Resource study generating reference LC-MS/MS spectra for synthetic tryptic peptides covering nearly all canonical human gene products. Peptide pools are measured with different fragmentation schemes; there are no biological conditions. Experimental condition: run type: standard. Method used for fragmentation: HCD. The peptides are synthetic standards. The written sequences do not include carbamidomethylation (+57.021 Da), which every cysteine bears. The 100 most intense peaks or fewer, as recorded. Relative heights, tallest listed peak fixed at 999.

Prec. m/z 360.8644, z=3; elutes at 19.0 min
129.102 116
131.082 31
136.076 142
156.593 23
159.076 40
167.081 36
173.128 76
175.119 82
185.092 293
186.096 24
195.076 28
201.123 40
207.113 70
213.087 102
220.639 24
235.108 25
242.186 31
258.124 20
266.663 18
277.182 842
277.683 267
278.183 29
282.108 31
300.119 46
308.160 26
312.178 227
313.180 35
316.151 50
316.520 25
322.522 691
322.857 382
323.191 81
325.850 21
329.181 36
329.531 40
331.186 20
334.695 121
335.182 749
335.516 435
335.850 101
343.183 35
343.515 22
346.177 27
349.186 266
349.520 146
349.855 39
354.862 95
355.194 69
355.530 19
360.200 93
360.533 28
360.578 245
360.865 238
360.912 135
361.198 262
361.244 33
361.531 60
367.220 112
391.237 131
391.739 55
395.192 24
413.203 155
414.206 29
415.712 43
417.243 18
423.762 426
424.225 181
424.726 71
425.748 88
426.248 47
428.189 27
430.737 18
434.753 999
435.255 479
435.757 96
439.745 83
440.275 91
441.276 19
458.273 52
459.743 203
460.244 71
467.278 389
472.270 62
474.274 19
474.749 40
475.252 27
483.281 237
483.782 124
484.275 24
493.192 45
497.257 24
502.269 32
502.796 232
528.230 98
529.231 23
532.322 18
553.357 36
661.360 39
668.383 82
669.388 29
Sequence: DPSLDLKHR (almost certain)
Molecular formula: C46H77N15O15; Mass error: -0.9 ppm; Bond coverage: 8 of 8
Annotated peaks: 156.593 y2++; 173.128 SL-CO internal; 175.119 y1+; 185.092 a2+; 186.096 a2+ 13C; 195.076 b2-H2O+; 201.123 SL internal; 213.087 b2+; 220.639 y3++; 242.186 LK internal; 277.182 y4++; 277.683 y4++ 13C; 278.183 y4++ 13C2; 282.108 b3-H2O+; 300.119 b3+; 312.178 y2+; 313.180 y2+ 13C; 316.151 SLD internal; 322.522 y8+++; 322.857 y8+++ 13C; 323.191 y8+++ 13C2; 334.695 y5++; 354.862 p-H2O+++; 355.194 p-H2O+++ 13C; 355.530 p-H2O+++ 13C2; 360.865 p+++; 361.198 p+++ 13C; 361.531 p+++ 13C2; 391.237 y6++; 391.739 y6++ 13C; 395.192 b4-H2O+; 413.203 b4+; 414.206 b4+ 13C; 425.748 y7-H2O++; 426.248 y7-H2O++ 13C; 434.753 y7++; 435.255 y7++ 13C; 435.757 y7++ 13C2; 440.275 y3+; 441.276 y3+ 13C; 474.274 y8-H2O++; 483.281 y8++; 483.782 y8++ 13C; 528.230 b5+; 529.231 b5+ 13C; 553.357 y4+; 668.383 y5+; 669.388 y5+ 13C